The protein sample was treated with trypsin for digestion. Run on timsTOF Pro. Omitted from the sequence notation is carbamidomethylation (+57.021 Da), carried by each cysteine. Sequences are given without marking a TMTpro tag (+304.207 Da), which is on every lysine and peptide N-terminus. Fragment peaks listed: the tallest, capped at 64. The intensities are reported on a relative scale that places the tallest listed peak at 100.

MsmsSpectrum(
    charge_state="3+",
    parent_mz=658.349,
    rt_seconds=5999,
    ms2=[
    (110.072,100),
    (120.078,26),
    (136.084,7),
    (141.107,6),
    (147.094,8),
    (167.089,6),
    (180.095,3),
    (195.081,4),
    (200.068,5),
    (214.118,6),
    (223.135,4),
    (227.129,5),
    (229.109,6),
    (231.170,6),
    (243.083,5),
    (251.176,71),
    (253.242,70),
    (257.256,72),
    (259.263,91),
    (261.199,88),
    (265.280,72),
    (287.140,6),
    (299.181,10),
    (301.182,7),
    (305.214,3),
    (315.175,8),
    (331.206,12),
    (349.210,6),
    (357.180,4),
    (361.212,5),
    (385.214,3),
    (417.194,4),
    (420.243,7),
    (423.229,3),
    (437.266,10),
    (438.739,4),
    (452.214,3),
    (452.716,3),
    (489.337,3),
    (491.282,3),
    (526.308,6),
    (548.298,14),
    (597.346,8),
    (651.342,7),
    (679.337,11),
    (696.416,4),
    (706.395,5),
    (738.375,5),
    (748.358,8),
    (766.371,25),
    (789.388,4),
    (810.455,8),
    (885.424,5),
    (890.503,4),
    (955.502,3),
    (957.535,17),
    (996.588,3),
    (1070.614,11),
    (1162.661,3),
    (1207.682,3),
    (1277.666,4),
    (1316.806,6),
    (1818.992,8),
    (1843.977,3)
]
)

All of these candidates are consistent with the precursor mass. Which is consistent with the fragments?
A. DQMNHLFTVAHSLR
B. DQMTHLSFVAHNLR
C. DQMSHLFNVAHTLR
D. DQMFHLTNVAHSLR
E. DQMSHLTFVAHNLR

The answer is DQMSHLFNVAHTLR, option C. Matching the b and y ions to the spectrum gives 3 for A, 3 for B, 13 for C, 3 for D and 8 for E.

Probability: 99%
Ion assignments: 110.072 -> imm(H) | 120.078 -> imm(F) | 299.181 -> y5^2 | 305.214 -> whole tag | 420.243 -> b1 | 452.214 -> b5^2 | 452.716 -> b5^2 iso1 | 526.308 -> y4 | 548.298 -> b2 | 597.346 -> y5 | 651.342 -> a3 | 679.337 -> b3 | 696.416 -> y6 | 738.375 -> a4 | 748.358 -> b4-H2O | 766.371 -> b4 | 810.455 -> y7 | 885.424 -> b5-H2O | 957.535 -> y8 | 1070.614 -> y9 | 1207.682 -> y10 | 1277.666 -> y11-NH3